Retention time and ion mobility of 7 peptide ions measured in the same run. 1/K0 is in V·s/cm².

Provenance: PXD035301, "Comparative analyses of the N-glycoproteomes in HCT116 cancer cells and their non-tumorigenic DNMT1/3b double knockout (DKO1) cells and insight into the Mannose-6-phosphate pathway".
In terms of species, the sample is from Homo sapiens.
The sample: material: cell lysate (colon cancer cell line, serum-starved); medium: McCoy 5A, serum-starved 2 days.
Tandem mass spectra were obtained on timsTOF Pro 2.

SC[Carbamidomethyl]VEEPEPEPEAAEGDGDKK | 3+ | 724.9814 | 14.4 min | 0.917
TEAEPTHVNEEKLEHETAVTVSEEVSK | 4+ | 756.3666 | 25.5 min | 0.918
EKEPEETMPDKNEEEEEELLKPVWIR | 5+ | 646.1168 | 34.7 min | 0.947
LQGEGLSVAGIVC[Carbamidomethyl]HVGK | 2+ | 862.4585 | 31.5 min | 1.147
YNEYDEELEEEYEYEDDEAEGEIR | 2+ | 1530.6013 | 37.6 min | 1.353
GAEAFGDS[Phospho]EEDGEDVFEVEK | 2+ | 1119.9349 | 37.6 min | 1.184
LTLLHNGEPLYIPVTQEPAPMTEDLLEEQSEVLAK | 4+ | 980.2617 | 49.2 min | 0.964